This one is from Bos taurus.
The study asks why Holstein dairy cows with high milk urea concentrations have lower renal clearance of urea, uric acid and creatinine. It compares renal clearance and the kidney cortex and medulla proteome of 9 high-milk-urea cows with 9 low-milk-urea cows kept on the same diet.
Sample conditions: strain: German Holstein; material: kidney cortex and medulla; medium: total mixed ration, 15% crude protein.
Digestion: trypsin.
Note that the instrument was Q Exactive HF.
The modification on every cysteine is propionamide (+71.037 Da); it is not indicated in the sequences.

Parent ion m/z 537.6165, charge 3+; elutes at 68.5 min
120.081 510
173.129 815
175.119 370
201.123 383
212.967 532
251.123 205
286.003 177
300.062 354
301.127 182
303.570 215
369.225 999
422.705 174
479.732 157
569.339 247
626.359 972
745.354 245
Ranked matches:
#1 SIQEDLGELGSLPPR: good
PTMs: none; Formula: C69H115N19O25; Error: -2.2 ppm; Bond coverage: 5 of 14; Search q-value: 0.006; Source protein: Coiled-coil-helix-coiled-coil-helix domain containing 1 (CHCHD1, Q2HJE8)
What each peak is:
175.119	y1
369.225	y3
569.339	y5
626.359	y6
201.123	b2
173.129	a2